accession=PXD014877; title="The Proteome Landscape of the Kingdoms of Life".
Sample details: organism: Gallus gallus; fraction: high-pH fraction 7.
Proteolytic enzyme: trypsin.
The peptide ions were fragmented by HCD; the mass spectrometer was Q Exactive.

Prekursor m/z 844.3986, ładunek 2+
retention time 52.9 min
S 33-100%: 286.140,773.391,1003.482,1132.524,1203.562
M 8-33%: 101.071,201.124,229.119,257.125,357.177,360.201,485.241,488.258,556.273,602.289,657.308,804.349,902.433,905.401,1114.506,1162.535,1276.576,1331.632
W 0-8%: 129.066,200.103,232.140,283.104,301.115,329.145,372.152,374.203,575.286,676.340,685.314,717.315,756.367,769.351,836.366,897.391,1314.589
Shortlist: {"DLGAQAETEPTSQGAGR": "99%"}
Modified residues: none
Molecular formula: C67H110N22O29
Calculated mass: 1686.7809 Da
Mass error: +1.0 ppm
Bonds covered: 13 of 16
Source protein: Mitochondrial rRNA methyltransferase 3 (MRM3, A0A8V1AKP0)
Assignments:
* 101.071 = Q immonium
* 129.066 = int. GA
* 200.103 = int. AQ
* 201.124 = a2
* 229.119 = b2
* 232.140 = y2
* 257.125 = int. GAQ
* 286.140 = b3
* 329.145 = int. QAE
* 357.177 = b4
* 360.201 = y4
* 485.241 = b5
* 488.258 = y5
* 556.273 = b6
* 575.286 = y6
* 602.289 = y12^2
* 657.308 = y13-H2O^2
* 676.340 = y7
* 685.314 = b7
* 756.367 = y8-NH3
* 773.391 = y8
* 897.391 = b9-H2O
* 902.433 = y9
* 1003.482 = y10
* 1114.506 = y11-H2O
* 1132.524 = y11
* 1203.562 = y12
* 1314.589 = y13-NH3
* 1331.632 = y13